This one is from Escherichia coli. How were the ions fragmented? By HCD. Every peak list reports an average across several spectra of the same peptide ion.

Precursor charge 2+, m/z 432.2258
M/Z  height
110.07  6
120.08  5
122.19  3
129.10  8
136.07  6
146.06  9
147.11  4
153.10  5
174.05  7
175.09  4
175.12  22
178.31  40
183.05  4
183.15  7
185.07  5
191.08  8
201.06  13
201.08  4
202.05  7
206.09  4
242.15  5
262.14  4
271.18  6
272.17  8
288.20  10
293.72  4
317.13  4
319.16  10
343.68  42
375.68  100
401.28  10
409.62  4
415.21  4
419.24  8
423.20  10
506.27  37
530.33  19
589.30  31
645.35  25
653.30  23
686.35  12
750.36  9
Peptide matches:
- LPM[Oxidation]SFPR	0.99
Elemental formula: C39H62N10O10S
Calculated monoisotopic mass: 862.4371 Da
Organism: Escherichia coli
Order not fixed by the main ion series: none
Assigned peaks: {"120.08": "imm F", "175.12": "y1+", "183.15": "a2+", "272.17": "y2+", "343.68": "y6-CH4SO++", "375.68": "y6++", "419.24": "y3+", "506.27": "y4+", "589.30": "y5-CH4SO+", "653.30": "y5+", "686.35": "y6-CH4SO+", "750.36": "y6+"}